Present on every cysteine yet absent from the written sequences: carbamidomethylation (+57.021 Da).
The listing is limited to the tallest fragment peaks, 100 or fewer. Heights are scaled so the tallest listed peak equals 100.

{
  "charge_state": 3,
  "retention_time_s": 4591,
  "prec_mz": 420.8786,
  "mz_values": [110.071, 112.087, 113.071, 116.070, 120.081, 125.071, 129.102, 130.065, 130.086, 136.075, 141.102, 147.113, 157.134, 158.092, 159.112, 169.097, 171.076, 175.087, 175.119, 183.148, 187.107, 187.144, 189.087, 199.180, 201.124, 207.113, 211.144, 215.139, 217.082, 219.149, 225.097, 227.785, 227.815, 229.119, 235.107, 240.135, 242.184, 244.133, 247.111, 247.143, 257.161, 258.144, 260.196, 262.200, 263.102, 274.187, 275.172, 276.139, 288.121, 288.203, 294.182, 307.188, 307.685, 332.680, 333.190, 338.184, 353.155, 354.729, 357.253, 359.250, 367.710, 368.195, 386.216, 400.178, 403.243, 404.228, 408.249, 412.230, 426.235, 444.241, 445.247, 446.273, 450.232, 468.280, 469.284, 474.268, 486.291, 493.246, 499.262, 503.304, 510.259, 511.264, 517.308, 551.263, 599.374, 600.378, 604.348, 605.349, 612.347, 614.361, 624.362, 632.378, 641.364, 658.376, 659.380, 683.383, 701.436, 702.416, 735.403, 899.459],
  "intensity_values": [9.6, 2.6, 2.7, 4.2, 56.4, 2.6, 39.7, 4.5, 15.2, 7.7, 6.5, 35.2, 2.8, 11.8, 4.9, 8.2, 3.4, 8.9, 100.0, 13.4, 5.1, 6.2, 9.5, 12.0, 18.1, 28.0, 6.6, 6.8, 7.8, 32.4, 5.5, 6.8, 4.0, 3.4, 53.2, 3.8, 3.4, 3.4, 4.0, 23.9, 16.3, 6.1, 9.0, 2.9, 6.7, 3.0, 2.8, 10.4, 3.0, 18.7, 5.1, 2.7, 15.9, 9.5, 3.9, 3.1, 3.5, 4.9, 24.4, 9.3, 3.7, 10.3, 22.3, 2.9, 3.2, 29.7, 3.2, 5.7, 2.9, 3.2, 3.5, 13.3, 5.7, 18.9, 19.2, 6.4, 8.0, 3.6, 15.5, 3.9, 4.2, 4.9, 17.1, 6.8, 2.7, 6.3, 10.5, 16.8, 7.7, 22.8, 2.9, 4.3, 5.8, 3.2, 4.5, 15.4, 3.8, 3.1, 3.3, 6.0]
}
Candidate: DFVSEAISHQK (99%)
Modified residues: none | Molecular formula: C55H85N15O19 | Calculated monoisotopic mass: 1259.6146 Da | Share of listed intensity explained: 29% | Cleavages seen: 8 of 10 | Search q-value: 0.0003 | Precursor neutral mass: 1259.614 Da | Stretches of unproven order: D1-F2, S4-E5
Peak labels: 110.071 H immonium, 120.081 F immonium, 129.102 y1-H2O, 130.086 y1-NH3, 147.113 y1, 235.107 a2, 257.161 y2-H2O, 258.144 y2-NH3, 263.102 b2, 275.172 y2, 288.121 internal SEA, 333.190 y6-H2O++, 338.184 internal ISH, 353.155 internal SHQ, 412.230 y3, 450.232 y8++, 499.262 y4, 612.347 y5, 683.383 y6, 899.459 y8

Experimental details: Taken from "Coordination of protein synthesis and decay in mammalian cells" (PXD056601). The sample analysed here came from Mus musculus. Digestion of the proteins employed trypsin. Setup: Orbitrap Exploris 480, HCD.